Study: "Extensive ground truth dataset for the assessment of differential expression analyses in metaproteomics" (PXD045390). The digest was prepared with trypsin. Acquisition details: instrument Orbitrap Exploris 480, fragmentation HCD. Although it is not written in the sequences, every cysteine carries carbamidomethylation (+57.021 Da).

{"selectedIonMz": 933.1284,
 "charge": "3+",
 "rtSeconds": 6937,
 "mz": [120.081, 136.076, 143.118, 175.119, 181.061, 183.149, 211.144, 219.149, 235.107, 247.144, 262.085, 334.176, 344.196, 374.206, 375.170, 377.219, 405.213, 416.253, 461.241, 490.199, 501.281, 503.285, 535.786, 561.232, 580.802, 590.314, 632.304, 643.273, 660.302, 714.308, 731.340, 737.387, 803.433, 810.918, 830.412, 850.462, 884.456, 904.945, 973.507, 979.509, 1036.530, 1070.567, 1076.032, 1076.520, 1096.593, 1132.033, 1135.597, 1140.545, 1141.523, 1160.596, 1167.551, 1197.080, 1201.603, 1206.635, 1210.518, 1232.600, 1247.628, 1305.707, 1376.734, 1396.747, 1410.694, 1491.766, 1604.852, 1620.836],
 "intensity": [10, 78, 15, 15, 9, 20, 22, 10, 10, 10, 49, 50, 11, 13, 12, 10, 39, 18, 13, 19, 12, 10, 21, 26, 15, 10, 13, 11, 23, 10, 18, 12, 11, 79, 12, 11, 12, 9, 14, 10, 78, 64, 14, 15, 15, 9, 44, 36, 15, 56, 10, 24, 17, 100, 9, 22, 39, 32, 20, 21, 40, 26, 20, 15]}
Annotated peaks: y1 +R at 175.119 | y8 at 973.507 | y9 +P at 1070.567 | y9^2+ at 535.786 | y10 +M at 1201.603 | y15^2+ at 904.945 | y18^2+ +DNI at 1076.032 | y19^2+ +E at 1140.545 | y20^2+ +I at 1197.080 | y21^2+ +A at 1232.600 | b3 +GLY at 334.176 | b4 +A at 405.213 | y19-NH3^2+ at 1132.033 | a2 at 143.118 | a4 at 377.219 | immonium Y at 136.076
Peptide matches:
  GLYAIEDNILNNHEMPPTMVEQIR - highly likely, 90%
Calculated monoisotopic mass: 2796.3575 Da; Share of listed intensity explained: 29%; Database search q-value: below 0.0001; Precursor neutral mass: 2796.363 Da; Residues the ladder does not order: G1-Y3, D7-I9, L10-E14, P17-I23
Probable second peptide in the scan: NM(+15.99)LDAVAVGELFSSPTAK, charge 2, m/z 933.47; its peaks: b2 at 262.085 | b3 at 375.170 | y4 at 416.253 | b4 at 490.199 | y5 at 503.285 | b5 at 561.232 | y6 at 590.314 | b6 at 660.302 | b7 at 731.340 | y7 at 737.387 | b8 at 830.412 | y8 at 850.462 | y9 at 979.509 | y10 at 1036.530 | y11 at 1135.597 | y12 at 1206.635 | y13 at 1305.707 | y14 at 1376.734 | y15 at 1491.766 | y16 at 1604.852